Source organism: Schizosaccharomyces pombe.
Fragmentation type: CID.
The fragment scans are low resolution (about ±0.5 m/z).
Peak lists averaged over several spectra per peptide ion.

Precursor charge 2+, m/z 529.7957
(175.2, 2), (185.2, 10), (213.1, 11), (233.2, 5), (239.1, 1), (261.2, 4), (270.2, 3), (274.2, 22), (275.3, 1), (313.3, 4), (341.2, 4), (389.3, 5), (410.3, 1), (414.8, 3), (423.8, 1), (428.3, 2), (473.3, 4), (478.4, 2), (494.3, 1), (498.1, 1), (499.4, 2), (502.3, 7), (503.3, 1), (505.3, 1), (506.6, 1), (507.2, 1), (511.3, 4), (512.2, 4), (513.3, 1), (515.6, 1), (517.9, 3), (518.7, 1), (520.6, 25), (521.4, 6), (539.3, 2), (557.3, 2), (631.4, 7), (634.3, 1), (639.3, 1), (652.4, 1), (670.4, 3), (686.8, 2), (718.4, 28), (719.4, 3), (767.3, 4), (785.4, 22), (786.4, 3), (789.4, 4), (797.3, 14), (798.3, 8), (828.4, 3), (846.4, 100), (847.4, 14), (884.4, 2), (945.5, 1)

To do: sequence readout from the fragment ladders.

Given a precursor m/z of 529.7957 and a charge of 2+, the neutral mass equals 1057.577 Da.

We read the y series from the C-terminus, starting from water plus a proton (19.018):
y2 274.2: +255.2 = possibly R + V (order not shown)
y3 389.3: +115.1 = D
y4 502.3: +113.0 = L/I
y5 631.4: +129.1 = E
y6 718.4: +87.0 = S
y7 789.4: +71.0 = A
y8 846.4: +57.0 = G
From: last y ion; to: whole peptide (MH+); difference: 212.2 = possibly D + P, or L/I + V (order not shown)

Take a proton (1.007) as the start and read the b series from the N-terminus:
b2 213.1: +212.1 = possibly D + P, or L/I + V (order not shown)
b3 270.2: +57.1 = G
b4 341.2: +71.0 = A
b6 557.3: +216.1 = possibly C + L/I, or D + T, or E + S (order not shown)
b7 670.4: +113.1 = L/I
b8 785.4: +115.0 = D
Spacing between the final b ion and MH+ minus water: 255.2 = possibly R + V (order not shown)

Partial sequence: <gap 212.1>GASELD<gap 255.2>. L stands for leucine or isoleucine, which have the same mass.

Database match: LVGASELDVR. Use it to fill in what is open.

LV weighs 212.152, for the gap of 212.1.
VR weighs 255.170, for the gap of 255.2.
The whole peptide comes to 1057.577 Da, against 1057.577 measured.

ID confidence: firm, 99%
Peaks accounted for:
y8 846.4
y6 718.4
prec-H2O²⁺ 520.6
y2 274.2
b8 785.4
y8+i 847.4
b2 213.1
a2 185.2
y5 631.4
y4 502.3
y3 389.3
a4 313.3
b4 341.2
y9²⁺ 473.3
y7 789.4
b8-H2O 767.3
y8-H2O 828.4
y6+i 719.4
y8-H2O²⁺ 414.8
b8+i 786.4
b3 270.2
b7 670.4
b6 557.3
y4+i 503.3